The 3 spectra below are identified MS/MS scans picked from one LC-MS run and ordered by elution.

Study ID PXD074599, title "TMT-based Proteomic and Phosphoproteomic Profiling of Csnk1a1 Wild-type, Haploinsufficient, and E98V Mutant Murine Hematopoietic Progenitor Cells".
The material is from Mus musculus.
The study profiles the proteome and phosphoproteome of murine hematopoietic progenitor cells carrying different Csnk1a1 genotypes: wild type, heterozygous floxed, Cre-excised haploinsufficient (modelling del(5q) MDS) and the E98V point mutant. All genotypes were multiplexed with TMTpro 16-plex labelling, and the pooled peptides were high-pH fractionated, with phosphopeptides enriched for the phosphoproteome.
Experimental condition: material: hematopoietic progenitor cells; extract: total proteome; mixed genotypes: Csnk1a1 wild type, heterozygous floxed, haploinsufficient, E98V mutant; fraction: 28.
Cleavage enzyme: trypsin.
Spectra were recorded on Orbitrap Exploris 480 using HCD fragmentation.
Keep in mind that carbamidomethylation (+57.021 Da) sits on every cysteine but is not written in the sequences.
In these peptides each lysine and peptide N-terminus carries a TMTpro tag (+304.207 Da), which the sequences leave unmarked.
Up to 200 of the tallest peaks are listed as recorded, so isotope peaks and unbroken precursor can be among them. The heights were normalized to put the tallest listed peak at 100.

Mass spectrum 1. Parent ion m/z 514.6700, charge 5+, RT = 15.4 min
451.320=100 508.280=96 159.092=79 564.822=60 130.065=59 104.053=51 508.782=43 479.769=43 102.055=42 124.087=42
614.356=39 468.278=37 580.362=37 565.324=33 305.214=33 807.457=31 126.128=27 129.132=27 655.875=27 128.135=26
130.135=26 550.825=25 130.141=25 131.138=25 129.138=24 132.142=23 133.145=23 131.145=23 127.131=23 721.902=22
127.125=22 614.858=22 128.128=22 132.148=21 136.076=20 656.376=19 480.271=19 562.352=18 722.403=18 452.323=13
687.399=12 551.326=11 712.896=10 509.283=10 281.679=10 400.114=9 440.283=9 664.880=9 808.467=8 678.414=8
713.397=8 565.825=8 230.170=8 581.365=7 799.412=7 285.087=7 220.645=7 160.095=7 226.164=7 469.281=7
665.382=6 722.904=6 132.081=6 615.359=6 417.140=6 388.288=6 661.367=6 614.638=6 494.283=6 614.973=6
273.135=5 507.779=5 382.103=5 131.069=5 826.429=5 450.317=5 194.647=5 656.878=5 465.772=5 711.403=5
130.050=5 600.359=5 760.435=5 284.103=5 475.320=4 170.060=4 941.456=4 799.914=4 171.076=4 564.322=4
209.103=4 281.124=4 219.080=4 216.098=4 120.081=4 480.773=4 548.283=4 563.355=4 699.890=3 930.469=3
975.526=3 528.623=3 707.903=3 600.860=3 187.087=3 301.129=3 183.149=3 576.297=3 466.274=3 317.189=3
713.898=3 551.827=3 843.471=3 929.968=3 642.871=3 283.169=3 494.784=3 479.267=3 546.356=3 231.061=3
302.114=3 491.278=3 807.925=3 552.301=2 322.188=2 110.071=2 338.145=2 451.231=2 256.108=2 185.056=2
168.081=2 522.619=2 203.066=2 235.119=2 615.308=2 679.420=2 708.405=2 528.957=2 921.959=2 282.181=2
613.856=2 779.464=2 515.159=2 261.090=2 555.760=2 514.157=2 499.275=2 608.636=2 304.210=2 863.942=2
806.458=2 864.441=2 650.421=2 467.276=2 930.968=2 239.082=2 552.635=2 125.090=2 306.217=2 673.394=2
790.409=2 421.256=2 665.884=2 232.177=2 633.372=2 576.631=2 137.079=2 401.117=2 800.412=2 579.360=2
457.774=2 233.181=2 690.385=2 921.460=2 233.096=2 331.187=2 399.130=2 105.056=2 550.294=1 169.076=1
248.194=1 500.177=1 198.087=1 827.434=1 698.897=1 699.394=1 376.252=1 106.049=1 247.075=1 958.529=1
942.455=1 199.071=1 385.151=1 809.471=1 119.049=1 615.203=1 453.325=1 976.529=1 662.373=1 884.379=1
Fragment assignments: 451.320 [y1 +K]; 226.164 [y1^2]; 580.362 [y2 +E]; 711.403 [y3 +M]; 826.429 [y4 +D]; 941.456 [y5 +D]; 468.278 [b1 +Y]; 678.414 [b3 +PI]; 807.457 [b4 +E]; 614.356 [b8^2]; 664.880 [b9^2 +T]; 721.902 [b10^2 +N]; 929.968 [b13^2 +WDD]; 562.352 [y2-H2O]; 281.679 [y2-H2O^2]; 555.760 [y6-NH3^2]; 655.875 [b9-H2O^2]; 712.896 [b10-H2O^2]; 863.942 [b12-NH3^2]; 921.460 [b13-NH3^2]; 440.283 [a1]; 650.421 [a3]; 779.464 [a4]; 198.087 [TN-H2O internal]; 203.066 [DD-CO internal]; 216.098 [TN internal]; 219.080 [DM-CO internal]; 231.061 [DD internal]; 233.096 [ME-CO internal]; 247.075 [DM internal]; 261.090 [ME internal]; 273.135 [NW-CO internal]; 301.129 [NW internal]; 302.114 [WD internal]; 417.140 [WDD internal]; 421.256 [HGII internal]; 102.055 [imm(E)]; 104.053 [imm(M)]; 110.071 [imm(H)]; 136.076 [imm(Y)]; 159.092 [imm(W)]; 305.214 [cleaved tag]; 126.128 [reporter]; 127.125 [reporter]; 127.131 [reporter]; 128.128 [reporter]; 128.135 [reporter]; 129.132 [reporter]; 129.138 [reporter]; 130.135 [reporter]; 130.141 [reporter]; 131.138 [reporter]; 131.145 [reporter]; 132.142 [reporter]; 132.148 [reporter]; 133.145 [reporter]; 105.056 [imm(M) 13C]; 137.079 [imm(Y) 13C]; 160.095 [imm(W) 13C]; 282.181 [y2-H2O^2 13C]; 306.217 [cleaved tag 13C]; 452.323 [y1 13C]; 453.325 [y1 13C2]; 469.281 [b1 13C]; 563.355 [y2-H2O 13C]; 581.365 [y2 13C]; 614.858 [b8^2 13C]; 656.376 [b9-H2O^2 13C]; 656.878 [b9-H2O^2 13C2]; 665.382 [b9^2 13C]; 665.884 [b9^2 13C2]; 679.420 [b3 13C]; 713.397 [b10-H2O^2 13C]; 713.898 [b10-H2O^2 13C2]; 722.403 [b10^2 13C]; 722.904 [b10^2 13C2]; 808.467 [b4 13C]; 809.471 [b4 13C2]; 827.434 [y4 13C]; 864.441 [b12-NH3^2 13C]; 921.959 [b13-NH3^2 13C]; 930.469 [b13^2 13C]; 930.968 [b13^2 13C2]; 942.455 [y5 13C]
Candidate sequences:
1. YPIEHGIITNWDDMEK [99%]
Modified residues: only the fixed ones | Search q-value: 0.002 | Order not shown by the fragments: P2-I3, H5-I8

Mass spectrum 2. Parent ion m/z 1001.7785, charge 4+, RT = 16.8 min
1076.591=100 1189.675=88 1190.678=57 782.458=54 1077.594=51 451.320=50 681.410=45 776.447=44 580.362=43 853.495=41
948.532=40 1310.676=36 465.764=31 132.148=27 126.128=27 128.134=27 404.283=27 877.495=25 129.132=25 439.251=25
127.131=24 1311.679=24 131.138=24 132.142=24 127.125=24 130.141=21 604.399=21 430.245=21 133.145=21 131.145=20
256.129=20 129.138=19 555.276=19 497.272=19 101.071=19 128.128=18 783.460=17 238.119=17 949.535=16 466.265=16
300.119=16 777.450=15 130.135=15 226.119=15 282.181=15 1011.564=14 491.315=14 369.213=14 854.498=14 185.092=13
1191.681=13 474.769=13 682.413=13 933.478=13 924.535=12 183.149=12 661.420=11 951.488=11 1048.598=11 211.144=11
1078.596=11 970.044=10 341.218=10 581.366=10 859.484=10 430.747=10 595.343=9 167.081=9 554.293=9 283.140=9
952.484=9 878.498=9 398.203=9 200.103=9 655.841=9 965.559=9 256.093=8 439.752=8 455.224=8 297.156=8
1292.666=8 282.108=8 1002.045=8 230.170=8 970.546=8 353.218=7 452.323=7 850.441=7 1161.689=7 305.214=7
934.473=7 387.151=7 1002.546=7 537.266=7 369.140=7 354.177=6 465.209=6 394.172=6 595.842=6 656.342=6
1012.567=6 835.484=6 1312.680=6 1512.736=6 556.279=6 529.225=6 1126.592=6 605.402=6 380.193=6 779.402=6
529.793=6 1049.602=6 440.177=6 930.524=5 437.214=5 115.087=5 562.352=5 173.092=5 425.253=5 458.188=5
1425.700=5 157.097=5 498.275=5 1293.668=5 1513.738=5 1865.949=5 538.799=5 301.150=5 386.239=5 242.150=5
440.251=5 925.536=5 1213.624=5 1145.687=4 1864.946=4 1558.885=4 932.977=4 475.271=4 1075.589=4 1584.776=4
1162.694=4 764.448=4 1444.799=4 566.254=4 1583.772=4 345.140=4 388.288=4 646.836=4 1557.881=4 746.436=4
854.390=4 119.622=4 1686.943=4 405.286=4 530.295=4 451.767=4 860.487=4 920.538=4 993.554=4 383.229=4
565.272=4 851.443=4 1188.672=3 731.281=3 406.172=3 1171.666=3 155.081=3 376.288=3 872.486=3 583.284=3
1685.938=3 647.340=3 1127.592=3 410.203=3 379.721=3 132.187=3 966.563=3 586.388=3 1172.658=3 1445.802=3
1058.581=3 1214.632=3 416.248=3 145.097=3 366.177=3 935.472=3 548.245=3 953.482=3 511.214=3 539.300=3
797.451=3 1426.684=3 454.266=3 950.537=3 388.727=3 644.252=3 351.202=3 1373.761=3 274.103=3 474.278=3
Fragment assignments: 451.320 [y1 +K]; 580.362 [y2 +E]; 681.410 [y3 +T]; 782.458 [y4 +T]; 853.495 [y5 +A]; 924.535 [y6 +A]; 1011.564 [y7 +S]; 1126.592 [y8 +D]; 1213.624 [y9 +S]; 1310.676 [y10 +P]; 655.841 [y10^2]; 1425.700 [y11 +D]; 1512.736 [y12 +S]; 1583.772 [y13 +A]; 1864.946 [y16 +PLA]; 932.977 [y16^2]; 404.283 [b1 +V]; 491.315 [b2 +S]; 604.399 [b3 +L]; 661.420 [b4 +G]; 776.447 [b5 +D]; 877.495 [b6 +T]; 948.532 [b7 +A]; 1076.591 [b8 +Q]; 1189.675 [b9 +I]; 1373.761 [b11 +PS]; 1444.799 [b12 +A]; 1557.881 [b13 +L]; 1685.938 [b14 +Q]; 562.352 [y2-H2O]; 764.448 [y4-H2O]; 835.484 [y5-H2O]; 993.554 [y7-H2O]; 1292.666 [y10-H2O]; 646.836 [y10-H2O^2]; 586.388 [b3-H2O]; 859.484 [b6-H2O]; 930.524 [b7-H2O]; 1058.581 [b8-H2O]; 1171.666 [b9-H2O]; 376.288 [a1]; 920.538 [a7]; 1048.598 [a8]; 145.097 [TA-CO internal]; 155.081 [GP internal]; 157.097 [PS-CO internal]; 167.081 [PS-H2O internal]; 173.092 [TA internal]; 183.149 [IP-CO internal]; 185.092 [PS internal]; 200.103 [AQ internal]; 211.144 [IP internal]; 226.119 [PQ internal]; 238.119 [PSA-H2O internal]; 242.150 [QI internal]; 256.093 [GDT-H2O internal]; 256.129 [PSA internal]; 274.103 [GDT internal]; 282.108 [SDP-H2O internal]; 282.181 [PLA internal]; 283.140 [QGP internal]; 297.156 [PQA internal]; 300.119 [SDP internal]; 301.150 [TAQ internal]; 345.140 [GDTA internal]; 353.218 [PLAA internal]; 354.177 [GPQA internal]; 369.213 [IPSA internal]; 383.229 [ATPL internal]; 387.151 [SDPS internal]; 398.203 [PQAT internal]; 440.251 [PLAAS internal]; 458.188 [PSDSA internal]; 497.272 [PSALQ internal]; 529.225 [PSDSAA internal]; 554.293 [PSALQG internal]; 555.276 [PLAASD internal]; 101.071 [imm(Q)]; 305.214 [cleaved tag]; 126.128 [reporter]; 127.125 [reporter]; 127.131 [reporter]; 128.128 [reporter]; 128.134 [reporter]; 129.132 [reporter]; 129.138 [reporter]; 130.135 [reporter]; 130.141 [reporter]; 131.138 [reporter]; 131.145 [reporter]; 132.142 [reporter]; 132.148 [reporter]; 133.145 [reporter]; 405.286 [b1 13C]; 452.323 [y1 13C]; 498.275 [PSALQ internal 13C]; 556.279 [PLAASD internal 13C]; 581.366 [y2 13C]; 605.402 [b3 13C]; 647.340 [y10-H2O^2 13C]; 656.342 [y10^2 13C]; 682.413 [y3 13C]; 777.450 [b5 13C]; 783.460 [y4 13C]; 854.498 [y5 13C]; 860.487 [b6-H2O 13C]; 878.498 [b6 13C]; 925.536 [y6 13C]; 949.535 [b7 13C]; 950.537 [b7 13C2]; 1012.567 [y7 13C]; 1049.602 [a8 13C]; 1077.594 [b8 13C]; 1078.596 [b8 13C2]; 1127.592 [y8 13C]; 1190.678 [b9 13C]; 1191.681 [b9 13C2]; 1214.632 [y9 13C]; 1293.668 [y10-H2O 13C]; 1311.679 [y10 13C]; 1312.680 [y10 13C2]; 1445.802 [b12 13C]; 1513.738 [y12 13C]; 1558.885 [b13 13C]; 1584.776 [y13 13C]; 1686.943 [b14 13C]; 1865.949 [y16 13C]
Candidate sequences:
1. VSLGDTAQIPSALQGPQATPLAASDPSDSAATTEK [99%]
Modified residues: only the fixed ones | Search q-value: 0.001 | Protein match: Partner of Y14 and mago (Pym1, Q8CHP5) | Order not shown by the fragments: P10-S11, G15-T19, P20-A22

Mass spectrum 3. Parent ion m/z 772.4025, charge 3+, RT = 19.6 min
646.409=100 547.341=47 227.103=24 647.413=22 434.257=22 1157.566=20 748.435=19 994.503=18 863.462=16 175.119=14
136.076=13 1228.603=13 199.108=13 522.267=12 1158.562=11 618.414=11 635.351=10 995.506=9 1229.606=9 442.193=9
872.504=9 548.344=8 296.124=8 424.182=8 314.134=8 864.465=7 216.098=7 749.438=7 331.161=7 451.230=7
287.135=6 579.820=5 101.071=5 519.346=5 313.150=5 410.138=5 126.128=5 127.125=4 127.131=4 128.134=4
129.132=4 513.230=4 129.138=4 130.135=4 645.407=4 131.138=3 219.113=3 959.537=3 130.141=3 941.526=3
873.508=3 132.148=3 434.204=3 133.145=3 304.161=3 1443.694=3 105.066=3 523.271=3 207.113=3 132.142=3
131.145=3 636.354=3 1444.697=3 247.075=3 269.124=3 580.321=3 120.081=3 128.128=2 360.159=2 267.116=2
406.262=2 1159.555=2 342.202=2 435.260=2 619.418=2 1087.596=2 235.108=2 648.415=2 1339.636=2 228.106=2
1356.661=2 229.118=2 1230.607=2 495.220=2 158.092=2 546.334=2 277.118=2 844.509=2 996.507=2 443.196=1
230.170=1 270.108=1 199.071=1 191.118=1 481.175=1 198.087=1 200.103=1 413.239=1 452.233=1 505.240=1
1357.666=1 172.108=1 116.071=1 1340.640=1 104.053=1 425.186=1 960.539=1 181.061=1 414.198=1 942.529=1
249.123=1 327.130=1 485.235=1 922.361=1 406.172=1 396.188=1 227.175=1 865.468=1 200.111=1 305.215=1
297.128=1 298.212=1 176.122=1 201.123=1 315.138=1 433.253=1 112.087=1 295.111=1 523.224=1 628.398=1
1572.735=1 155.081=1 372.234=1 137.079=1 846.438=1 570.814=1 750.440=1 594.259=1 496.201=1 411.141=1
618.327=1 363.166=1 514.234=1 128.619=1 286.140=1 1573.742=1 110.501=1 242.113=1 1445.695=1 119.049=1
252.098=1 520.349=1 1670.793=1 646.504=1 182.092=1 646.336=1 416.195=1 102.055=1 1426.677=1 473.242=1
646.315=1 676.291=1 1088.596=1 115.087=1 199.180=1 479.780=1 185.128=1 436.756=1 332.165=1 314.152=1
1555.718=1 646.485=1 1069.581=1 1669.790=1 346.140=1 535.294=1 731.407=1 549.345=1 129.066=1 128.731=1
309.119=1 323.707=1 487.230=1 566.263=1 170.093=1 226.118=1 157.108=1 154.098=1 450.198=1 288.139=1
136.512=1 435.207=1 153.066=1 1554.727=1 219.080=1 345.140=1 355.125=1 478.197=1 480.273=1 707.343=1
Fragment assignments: 175.119 [y1 +R]; 304.161 [y2 +E]; 451.230 [y3 +F]; 226.118 [y3^2]; 522.267 [y4 +A]; 635.351 [y5 +L]; 748.435 [y6 +L]; 863.462 [y7 +D]; 994.503 [y8 +M]; 1157.566 [y9 +Y]; 1228.603 [y10 +A]; 1356.661 [y11 +Q]; 1443.694 [y12 +S]; 1572.735 [y13 +E]; 1669.790 [y14 +P]; 434.257 [b1 +E]; 547.341 [b2 +L]; 646.409 [b3 +V]; 872.504 [b5 +PE]; 959.537 [b6 +S]; 1087.596 [b7 +Q]; 157.108 [y1-H2O]; 158.092 [y1-NH3]; 287.135 [y2-NH3]; 434.204 [y3-NH3]; 505.240 [y4-NH3]; 618.327 [y5-NH3]; 731.407 [y6-NH3]; 846.438 [y7-NH3]; 1339.636 [y11-NH3]; 1426.677 [y12-NH3]; 1554.727 [y13-H2O]; 1555.718 [y13-NH3]; 628.398 [b3-H2O]; 941.526 [b6-H2O]; 1069.581 [b7-H2O]; 406.262 [a1]; 519.346 [a2]; 618.414 [a3]; 844.509 [a5]; 172.108 [QA-CO internal]; 185.128 [LA internal]; 191.118 [AF-CO internal]; 198.087 [SQ-H2O internal]; 199.108 [PE-CO internal]; 199.180 [LL-CO internal]; 200.103 [QA internal]; 201.123 [DL-CO internal]; 207.113 [AY-CO internal]; 216.098 [SQ internal]; 219.080 [MD-CO internal]; 219.113 [AF internal]; 227.103 [PE internal]; 227.175 [LL internal]; 229.118 [DL internal]; 235.108 [AY internal]; 247.075 [MD internal]; 249.123 [FE-CO internal]; 267.116 [YM-CO internal]; 277.118 [FE internal]; 295.111 [YM internal]; 296.124 [PES-H2O internal]; 298.212 [LLA internal]; 314.134 [PES internal]; 327.130 [ESQ-H2O internal]; 342.202 [DLL internal]; 345.140 [ESQ internal]; 360.159 [MDL internal]; 363.166 [QAY internal]; 410.138 [YMD internal]; 413.239 [DLLA internal]; 442.193 [PESQ internal]; 450.198 [SQAY internal]; 473.242 [MDLL internal]; 481.175 [AYMD internal]; 513.230 [PESQA internal]; 523.224 [YMDL internal]; 676.291 [PESQAY internal]; 101.071 [imm(Q)]; 102.055 [imm(E)]; 104.053 [imm(M)]; 112.087 [imm(R-NH3)]; 120.081 [imm(F)]; 136.076 [imm(Y)]; 305.215 [cleaved tag]; 126.128 [reporter]; 127.125 [reporter]; 127.131 [reporter]; 128.128 [reporter]; 128.134 [reporter]; 129.132 [reporter]; 129.138 [reporter]; 130.135 [reporter]; 130.141 [reporter]; 131.138 [reporter]; 131.145 [reporter]; 132.142 [reporter]; 132.148 [reporter]; 133.145 [reporter]; 137.079 [imm(Y) 13C]; 176.122 [y1 13C]; 200.111 [PE-CO internal 13C]; 228.106 [PE internal 13C]; 288.139 [y2-NH3 13C]; 297.128 [PES-H2O internal 13C]; 315.138 [PES internal 13C]; 411.141 [YMD internal 13C]; 435.207 [y3-NH3 13C]; 435.260 [b1 13C]; 443.196 [PESQ internal 13C]; 452.233 [y3 13C]; 514.234 [PESQA internal 13C]; 520.349 [a2 13C]; 523.271 [y4 13C]; 548.344 [b2 13C]; 549.345 [b2 13C2]; 619.418 [a3 13C]; 636.354 [y5 13C]; 647.413 [b3 13C]; 648.415 [b3 13C2]; 749.438 [y6 13C]; 750.440 [y6 13C2]; 864.465 [y7 13C]; 865.468 [y7 13C2]; 873.508 [b5 13C]; 942.529 [b6-H2O 13C]; 960.539 [b6 13C]; 995.506 [y8 13C]; 996.507 [y8 13C2]; 1088.596 [b7 13C]; 1158.562 [y9 13C]; 1229.606 [y10 13C]; 1230.607 [y10 13C2]; 1340.640 [y11-NH3 13C]; 1357.666 [y11 13C]; 1444.697 [y12 13C]; 1445.695 [y12 13C2]; 1573.742 [y13 13C]; 1670.793 [y14 13C]
Candidate sequences:
1. ELVPESQAYMDLLAFER [99%]
Modified residues: only the fixed ones | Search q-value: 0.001 | Order not shown by the fragments: none